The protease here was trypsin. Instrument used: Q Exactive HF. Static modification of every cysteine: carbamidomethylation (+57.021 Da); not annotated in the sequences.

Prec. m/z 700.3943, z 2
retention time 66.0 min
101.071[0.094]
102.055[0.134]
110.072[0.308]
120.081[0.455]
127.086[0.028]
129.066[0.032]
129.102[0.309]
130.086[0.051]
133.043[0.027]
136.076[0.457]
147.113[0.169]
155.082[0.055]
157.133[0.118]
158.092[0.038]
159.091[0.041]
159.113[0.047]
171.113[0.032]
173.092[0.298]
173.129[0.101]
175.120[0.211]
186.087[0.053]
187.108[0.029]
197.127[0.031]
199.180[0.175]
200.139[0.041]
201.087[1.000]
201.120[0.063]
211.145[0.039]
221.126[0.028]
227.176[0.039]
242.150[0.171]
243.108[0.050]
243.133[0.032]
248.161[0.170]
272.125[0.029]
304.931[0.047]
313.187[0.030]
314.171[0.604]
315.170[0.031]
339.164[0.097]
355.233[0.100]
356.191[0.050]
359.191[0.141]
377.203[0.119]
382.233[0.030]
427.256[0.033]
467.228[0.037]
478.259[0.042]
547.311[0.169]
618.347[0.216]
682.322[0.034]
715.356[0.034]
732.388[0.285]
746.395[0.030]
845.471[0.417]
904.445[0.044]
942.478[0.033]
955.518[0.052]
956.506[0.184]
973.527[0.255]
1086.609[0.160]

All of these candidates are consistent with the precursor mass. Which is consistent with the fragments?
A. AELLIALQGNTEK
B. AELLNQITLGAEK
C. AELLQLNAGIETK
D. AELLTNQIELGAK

C, that is, AELLQLNAGIETK.

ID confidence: 0.99
Labelled peaks:
y(1): 147.113
y(2): 248.161
y(3): 377.203
y(5): 547.311
y(6): 618.347
y(7): 732.388
y(8): 845.471
y(9): 973.527
y(10): 1086.609
b(2): 201.087
b(3): 314.171
b(4): 427.256
y(1)-H2O: 129.102
y(1)-NH3: 130.086
y(3)-H2O: 359.191
y(7)-NH3: 715.356
y(9)-H2O: 955.518
y(9)-NH3: 956.506
y(9)-H2O 2+: 478.259
a(2): 173.092
internal AG: 129.066
internal NA-CO: 158.092
internal GI: 171.113
internal NA: 186.087
internal LL-CO: 199.180
internal LL: 227.176
internal LQ: 242.150
internal NAG: 243.108
internal EL: 243.133
internal LLQ: 355.233
internal QLN: 356.191
Imm-Q: 101.071
Imm-E: 102.055